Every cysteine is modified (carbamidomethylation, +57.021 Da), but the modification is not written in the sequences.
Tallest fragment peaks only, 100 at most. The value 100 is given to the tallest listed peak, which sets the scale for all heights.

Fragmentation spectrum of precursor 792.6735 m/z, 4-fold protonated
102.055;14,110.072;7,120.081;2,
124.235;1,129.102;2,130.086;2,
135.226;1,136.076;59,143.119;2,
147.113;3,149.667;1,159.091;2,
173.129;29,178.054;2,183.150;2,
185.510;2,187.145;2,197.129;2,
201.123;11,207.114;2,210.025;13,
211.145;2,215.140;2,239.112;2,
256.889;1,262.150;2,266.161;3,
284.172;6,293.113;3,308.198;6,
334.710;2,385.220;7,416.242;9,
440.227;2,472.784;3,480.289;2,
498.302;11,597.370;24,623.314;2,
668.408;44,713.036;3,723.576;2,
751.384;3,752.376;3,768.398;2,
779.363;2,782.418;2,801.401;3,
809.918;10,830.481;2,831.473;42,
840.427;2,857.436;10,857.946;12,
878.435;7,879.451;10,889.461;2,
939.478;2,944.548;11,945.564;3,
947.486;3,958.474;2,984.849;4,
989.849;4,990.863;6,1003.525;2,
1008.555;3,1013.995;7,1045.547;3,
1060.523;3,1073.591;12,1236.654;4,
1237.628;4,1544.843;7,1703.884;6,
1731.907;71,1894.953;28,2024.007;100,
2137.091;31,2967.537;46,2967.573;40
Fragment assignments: 147.11: y1 +K, 284.17: y2 +H, 385.22: y3 +T, 498.30: y4 +L, 597.37: y5 +V, 668.41: y6 +A, 334.71: y6(2+), 831.47: y7 +Y, 416.24: y7(2+), 944.55: y8 +L, 472.78: y8(2+), 1073.59: y9 +E, 1236.65: y10 +Y, 782.42: y20(3+), 1237.63: y21(2+) +E, 2967.57: y25, 989.85: y25(3+), 201.12: b2 +SL, 129.10: y1-18, 130.09: y1-17, 266.16: y2-18, 480.29: y4-18, 809.92: y14-18(2+), 173.13: a2, 183.15: int. LP-28, 187.15: int. LT-28, 197.13: int. LT-18, 211.15: int. LP, 215.14: int. LT, 239.11: int. TH, 293.11: int. YE, 308.20: int. LPP, 623.31: int. PPLWE, 102.06: Imm-E, 110.07: Imm-H, 136.08: Imm-Y, 159.09: Imm-W
Possible sequences:
1. SLPPLWEQKPLQNETGLYELYAVLTHK (99%)
PTMs: none
Chemical formula: C148H227N35O42
Explained intensity: 48%
Source protein: Ubiquitin carboxyl-terminal hydrolase (ACA1_296830, L8HLL6)
Protein's organism: Acanthamoeba castellanii

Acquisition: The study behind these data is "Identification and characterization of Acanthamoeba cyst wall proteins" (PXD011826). Sampled organism(s): Acanthamoeba castellanii str. Neff. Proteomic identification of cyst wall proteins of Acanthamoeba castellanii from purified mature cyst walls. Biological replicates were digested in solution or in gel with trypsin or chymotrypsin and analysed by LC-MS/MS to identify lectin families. Recorded for this sample: strain: Neff; material: purified mature cyst walls. Protease: trypsin.